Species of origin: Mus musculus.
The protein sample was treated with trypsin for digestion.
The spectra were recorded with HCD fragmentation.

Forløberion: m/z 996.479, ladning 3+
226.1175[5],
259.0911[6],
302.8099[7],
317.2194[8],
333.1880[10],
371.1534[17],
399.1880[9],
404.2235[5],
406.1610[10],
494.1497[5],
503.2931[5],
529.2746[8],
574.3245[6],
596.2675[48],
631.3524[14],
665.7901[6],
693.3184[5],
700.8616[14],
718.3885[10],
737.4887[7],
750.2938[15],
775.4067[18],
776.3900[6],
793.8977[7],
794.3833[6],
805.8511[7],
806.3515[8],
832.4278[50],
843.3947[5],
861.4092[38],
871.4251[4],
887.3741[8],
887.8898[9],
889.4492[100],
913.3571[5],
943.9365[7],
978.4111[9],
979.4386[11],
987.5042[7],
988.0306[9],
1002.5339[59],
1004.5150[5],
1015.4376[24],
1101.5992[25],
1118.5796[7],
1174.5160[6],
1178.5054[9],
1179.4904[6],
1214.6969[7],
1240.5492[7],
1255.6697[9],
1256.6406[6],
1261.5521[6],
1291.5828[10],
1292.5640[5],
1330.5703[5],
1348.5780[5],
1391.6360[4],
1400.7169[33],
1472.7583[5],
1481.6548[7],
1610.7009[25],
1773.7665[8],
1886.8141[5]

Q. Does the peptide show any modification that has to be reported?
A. No, none to report.

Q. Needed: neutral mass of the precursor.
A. Using (m/z − 1.00728) × 3, the mass is 2986.415 Da.

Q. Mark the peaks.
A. 889.45 y11, 1002.53 y12, 832.43 y10, 596.27 b6, 861.41 b9, 1610.70 b16, 1101.60 y13, 775.41 y9, 371.15 b4, 631.35 y7, 718.39 y8, 333.19 y3, 1773.77 b17, 1214.70 y14, 1261.55 b13, 574.32 y6, 1330.57 b14-H2O, 843.39 b9-H2O, 693.32 b7, 1886.81 b18, 404.22 y4, 226.12 internal-PQ, 871.43 y11-H2O

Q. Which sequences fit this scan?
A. SPGEPQPPAPDTSSFDYLVIGGGSGGLASAR (confidence 0.90)

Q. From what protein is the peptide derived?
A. Glutathione reductase, mitochondrial (Gsr, P47791), residues 29 to 59.

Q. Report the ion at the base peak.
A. Ion: y11. m/z: 889.4492. Corresponds to the last 11 residues (GGGSGGLASAR), charge 1+.

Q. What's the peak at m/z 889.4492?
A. The peak at m/z 889.4492 is y11: the last 11 residues (GGGSGGLASAR), charge 1+.

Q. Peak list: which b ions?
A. b4, b6, b7, b9, b13, b16, b17 and b18.